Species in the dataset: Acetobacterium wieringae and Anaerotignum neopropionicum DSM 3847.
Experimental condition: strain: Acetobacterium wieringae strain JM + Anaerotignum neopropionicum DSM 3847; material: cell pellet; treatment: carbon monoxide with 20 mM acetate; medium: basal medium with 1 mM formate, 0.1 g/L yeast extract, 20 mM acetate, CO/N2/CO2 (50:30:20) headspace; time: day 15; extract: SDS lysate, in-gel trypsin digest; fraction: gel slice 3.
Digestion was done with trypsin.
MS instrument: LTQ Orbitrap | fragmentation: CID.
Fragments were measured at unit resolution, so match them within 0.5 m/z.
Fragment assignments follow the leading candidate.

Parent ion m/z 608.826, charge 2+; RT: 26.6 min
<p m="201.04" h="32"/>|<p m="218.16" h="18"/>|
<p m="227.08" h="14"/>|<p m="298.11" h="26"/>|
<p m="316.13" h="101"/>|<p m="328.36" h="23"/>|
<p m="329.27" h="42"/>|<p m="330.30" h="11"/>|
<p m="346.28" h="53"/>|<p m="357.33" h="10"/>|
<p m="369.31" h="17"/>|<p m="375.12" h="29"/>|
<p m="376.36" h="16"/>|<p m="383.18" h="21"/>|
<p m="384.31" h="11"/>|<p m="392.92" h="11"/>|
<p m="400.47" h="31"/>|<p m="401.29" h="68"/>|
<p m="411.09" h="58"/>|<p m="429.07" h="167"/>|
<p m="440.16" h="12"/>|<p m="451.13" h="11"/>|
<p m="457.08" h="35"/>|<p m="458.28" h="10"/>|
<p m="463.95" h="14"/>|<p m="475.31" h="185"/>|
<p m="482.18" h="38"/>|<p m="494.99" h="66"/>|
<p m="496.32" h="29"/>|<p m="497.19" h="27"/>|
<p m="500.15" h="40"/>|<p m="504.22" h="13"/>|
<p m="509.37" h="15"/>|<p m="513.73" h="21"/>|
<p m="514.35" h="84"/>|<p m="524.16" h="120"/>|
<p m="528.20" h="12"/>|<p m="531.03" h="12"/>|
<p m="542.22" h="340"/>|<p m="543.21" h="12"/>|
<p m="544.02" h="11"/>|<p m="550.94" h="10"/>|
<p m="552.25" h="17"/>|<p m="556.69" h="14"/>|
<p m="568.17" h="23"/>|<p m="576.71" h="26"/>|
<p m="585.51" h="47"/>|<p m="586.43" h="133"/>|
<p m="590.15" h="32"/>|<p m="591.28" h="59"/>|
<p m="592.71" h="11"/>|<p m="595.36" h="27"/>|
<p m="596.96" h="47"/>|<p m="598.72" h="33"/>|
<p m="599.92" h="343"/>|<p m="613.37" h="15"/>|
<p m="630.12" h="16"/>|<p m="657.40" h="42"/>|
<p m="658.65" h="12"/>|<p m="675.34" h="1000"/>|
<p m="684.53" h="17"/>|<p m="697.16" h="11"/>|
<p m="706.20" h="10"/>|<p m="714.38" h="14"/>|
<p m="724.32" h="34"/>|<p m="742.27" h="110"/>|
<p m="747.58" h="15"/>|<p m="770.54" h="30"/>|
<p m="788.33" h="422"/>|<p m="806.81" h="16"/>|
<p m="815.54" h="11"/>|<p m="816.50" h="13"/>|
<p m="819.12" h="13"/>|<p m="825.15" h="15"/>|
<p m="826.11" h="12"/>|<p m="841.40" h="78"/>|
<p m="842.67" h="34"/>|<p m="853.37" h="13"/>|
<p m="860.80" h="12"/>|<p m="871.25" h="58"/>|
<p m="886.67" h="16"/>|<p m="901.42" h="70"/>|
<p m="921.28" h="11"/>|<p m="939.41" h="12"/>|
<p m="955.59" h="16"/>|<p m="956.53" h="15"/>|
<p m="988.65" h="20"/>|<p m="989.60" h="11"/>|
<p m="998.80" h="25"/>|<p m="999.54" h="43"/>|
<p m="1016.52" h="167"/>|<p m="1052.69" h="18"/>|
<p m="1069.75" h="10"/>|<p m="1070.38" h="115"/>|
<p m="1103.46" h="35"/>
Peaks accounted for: 346.28 (y3), 475.31 (y4), 675.34 (y6), 788.33 (y7), 901.42 (y8), 1016.52 (y9), 1103.46 (y10), 316.13 (b3), 429.07 (b4), 542.22 (b5), 742.27 (b7), 871.25 (b8), 1070.38 (b10), 457.08 (y4-H2O), 298.11 (b3-H2O), 411.09 (b4-H2O), 524.16 (b5-H2O), 595.36 (b6-H2O), 724.32 (b7-H2O), 401.29 (a4), 514.35 (a5), 599.92 (parent-H2O(2+)), 458.28 (y4-H2O 13C), 543.21 (b5 13C)
First choice: LSDLLAEEQAK
P(correct): 99%
Runners-up: -
PTMs: none
Formula: C52H89N13O20
Share of listed intensity explained: 69%
Bond coverage: 8 of 10
Order not fixed by the main ion series: A6-E7, Q9-A10